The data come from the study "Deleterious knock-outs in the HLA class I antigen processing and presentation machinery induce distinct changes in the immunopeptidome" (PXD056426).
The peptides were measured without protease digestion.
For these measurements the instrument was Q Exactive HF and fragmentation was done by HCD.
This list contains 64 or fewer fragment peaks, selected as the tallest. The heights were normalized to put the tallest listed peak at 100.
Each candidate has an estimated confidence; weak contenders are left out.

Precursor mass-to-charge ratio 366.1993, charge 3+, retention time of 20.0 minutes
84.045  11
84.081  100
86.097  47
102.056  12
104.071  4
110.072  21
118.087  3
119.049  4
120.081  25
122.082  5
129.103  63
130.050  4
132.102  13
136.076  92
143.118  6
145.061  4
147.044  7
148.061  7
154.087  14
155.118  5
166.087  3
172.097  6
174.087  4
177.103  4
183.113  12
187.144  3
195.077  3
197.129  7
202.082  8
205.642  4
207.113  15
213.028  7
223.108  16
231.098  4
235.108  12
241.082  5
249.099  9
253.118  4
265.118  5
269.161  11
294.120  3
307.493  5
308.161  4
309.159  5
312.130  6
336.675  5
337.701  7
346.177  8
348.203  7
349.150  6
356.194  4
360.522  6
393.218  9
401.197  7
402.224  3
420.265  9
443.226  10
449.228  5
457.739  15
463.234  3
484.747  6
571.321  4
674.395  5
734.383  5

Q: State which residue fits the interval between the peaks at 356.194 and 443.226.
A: The two peaks differ by 87.032; this matches serine (S), residue mass 87.032.

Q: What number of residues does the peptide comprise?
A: Residue count: 9.

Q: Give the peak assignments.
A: {"84.08": "Imm-K-NH3", "86.10": "Imm-L/I", "110.07": "Imm-H", "132.10": "y1+", "136.08": "Imm-Y", "183.11": "b2-NH3+", "269.16": "y2+", "294.12": "int(SSH-H2O)", "312.13": "int(SSH)", "346.18": "b3-NH3+", "356.19": "y3+", "360.52": "precursor-NH3+++", "443.23": "y4+", "449.23": "y7++", "484.75": "y8++", "571.32": "y5+", "734.38": "y6+"}

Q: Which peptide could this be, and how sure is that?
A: KAYYKSSHL
Reliability: 99%

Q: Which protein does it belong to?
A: Krueppel-like factor 14 (KLF14, Q8TD94), residues 204 to 212 (other genes whose proteins hold it: 1).

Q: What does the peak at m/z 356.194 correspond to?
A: m/z 356.194: y3+, the last 3 residues (SHL), charge 1+.

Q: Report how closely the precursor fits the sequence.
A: We calculate m/z 366.1977, so the error is +4.3 ppm.